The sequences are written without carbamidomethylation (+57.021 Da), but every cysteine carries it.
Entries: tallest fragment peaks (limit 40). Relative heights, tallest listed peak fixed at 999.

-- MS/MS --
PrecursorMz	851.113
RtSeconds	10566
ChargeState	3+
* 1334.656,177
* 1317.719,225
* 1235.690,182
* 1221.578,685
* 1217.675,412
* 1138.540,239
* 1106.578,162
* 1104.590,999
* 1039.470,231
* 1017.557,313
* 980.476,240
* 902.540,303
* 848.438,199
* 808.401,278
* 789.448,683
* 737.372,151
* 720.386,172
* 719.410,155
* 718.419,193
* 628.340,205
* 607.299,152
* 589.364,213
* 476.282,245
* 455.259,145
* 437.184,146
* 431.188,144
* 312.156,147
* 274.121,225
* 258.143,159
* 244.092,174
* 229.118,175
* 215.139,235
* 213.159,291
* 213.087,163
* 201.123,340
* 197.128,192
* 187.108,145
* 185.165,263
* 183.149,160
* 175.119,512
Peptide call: KVSYELQNSGDLISDIAEISTIR - confident
PTMs: none | Elemental formula: C110H183N29O40 | Calculated monoisotopic mass: 2550.3177 Da | Matched intensity: 61% | Observed mass: 2550.317 Da
Fragment matches:
y1: 175.119
y4: 476.282
y5: 589.364
y6: 718.419
y7: 789.448
y8: 902.540
y9: 1017.557
y10: 1104.590
y11: 1217.675
b5: 607.299
b6: 720.386
b7: 848.438
b11: 1221.578
b12: 1334.656
internal-VS: 187.108
internal-TI-H2O: 197.128
internal-IS: 201.123
internal-TI: 215.139
internal-DL: 229.118

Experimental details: The sample material stems from Schistosoma mansoni. The sample: material: male posterior third (back end); time: adult, 45 days after mouse infection; sex: male. The protease used was trypsin.